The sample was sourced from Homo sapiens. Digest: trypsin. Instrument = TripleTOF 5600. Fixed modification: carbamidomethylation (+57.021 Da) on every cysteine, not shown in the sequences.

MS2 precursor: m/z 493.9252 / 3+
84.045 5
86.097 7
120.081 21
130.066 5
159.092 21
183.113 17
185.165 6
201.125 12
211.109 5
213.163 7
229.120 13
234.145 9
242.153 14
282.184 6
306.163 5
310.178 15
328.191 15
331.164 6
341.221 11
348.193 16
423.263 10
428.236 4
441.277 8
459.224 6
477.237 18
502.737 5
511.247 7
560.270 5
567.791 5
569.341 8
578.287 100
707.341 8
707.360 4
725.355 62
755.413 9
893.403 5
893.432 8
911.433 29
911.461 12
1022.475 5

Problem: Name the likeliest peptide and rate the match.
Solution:
1) EVVLQWFTENSK: 0.99

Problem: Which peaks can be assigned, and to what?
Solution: 84.045 = E-H2O immonium, 86.097 = L/I immonium, 120.081 = F immonium, 159.092 = W immonium, 185.165 = int(VL-CO), 201.125 = a2, 211.109 = b2-H2O, 213.163 = int(VL), 229.120 = b2, 234.145 = y2, 242.153 = int(LQ), 310.178 = b3-H2O, 328.191 = b3, 331.164 = y3-NH3, 341.221 = int(VLQ), 348.193 = y3, 423.263 = b4-H2O, 428.236 = int(LQW), 441.277 = b4, 459.224 = y4-H2O, 477.237 = y4, 511.247 = y8-H2O++, 560.270 = y5-H2O, 567.791 = y9-H2O++, 569.341 = b5, 578.287 = y5, 707.341 = y6-H2O, 725.355 = y6, 755.413 = b6, 893.432 = y7-H2O, 911.433 = y7, 1022.475 = y8-NH3

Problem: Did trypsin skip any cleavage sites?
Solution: No missed cleavages.

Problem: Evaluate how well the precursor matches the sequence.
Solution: Computed m/z 493.9208, giving +8.9 ppm error.

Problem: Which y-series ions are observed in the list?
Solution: y2, y3, y4, y5, y6 and y7.

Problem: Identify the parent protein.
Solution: Aminopeptidase N (ANPEP, P15144), residues 956 to 967.